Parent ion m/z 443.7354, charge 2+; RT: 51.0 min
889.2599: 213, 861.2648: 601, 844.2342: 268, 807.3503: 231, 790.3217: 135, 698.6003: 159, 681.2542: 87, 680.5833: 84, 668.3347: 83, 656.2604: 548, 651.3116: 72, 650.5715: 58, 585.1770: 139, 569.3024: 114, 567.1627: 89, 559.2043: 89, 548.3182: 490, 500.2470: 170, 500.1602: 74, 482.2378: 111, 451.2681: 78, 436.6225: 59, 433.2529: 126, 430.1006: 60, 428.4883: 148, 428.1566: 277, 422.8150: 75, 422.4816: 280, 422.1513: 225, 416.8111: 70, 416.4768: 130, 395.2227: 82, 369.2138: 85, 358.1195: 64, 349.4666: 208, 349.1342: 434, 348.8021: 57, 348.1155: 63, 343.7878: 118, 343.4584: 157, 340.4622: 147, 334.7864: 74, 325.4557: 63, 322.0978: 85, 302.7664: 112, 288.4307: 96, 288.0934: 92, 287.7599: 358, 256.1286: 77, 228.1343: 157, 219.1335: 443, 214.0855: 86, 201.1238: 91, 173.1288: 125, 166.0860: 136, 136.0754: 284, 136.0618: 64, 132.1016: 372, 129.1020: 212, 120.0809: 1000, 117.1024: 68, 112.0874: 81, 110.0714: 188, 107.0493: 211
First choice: VQANSPASL, 90%
Mods: none
Elemental formula: C37H63N11O14
Calculated monoisotopic mass: 885.4556 Da
Error: +0.7 ppm
Share of listed intensity explained: 14%
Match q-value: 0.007
From protein: Syntenin-1 (SDCBP, O00560)
Position in protein: 141-149
Taxon: Homo sapiens
Measured neutral mass: 885.456 Da
Peak labels:
132.1016 y1
201.1238 y2-H2O
219.1335 y2
228.1343 b2
369.2138 y4-H2O
482.2378 b5-H2O
500.2470 b5
651.3116 b7-NH3
668.3347 b7

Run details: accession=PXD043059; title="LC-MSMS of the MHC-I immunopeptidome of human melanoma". Sample origin: Homo sapiens. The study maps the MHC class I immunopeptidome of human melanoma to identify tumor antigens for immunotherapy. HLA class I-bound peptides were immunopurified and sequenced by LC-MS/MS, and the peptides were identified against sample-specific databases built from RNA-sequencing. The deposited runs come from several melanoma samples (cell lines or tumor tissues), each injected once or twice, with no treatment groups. The sample: extract: MHC class I immunoprecipitated peptides. Note that the peptides were measured with no protease digestion. Instrument = orbitrap.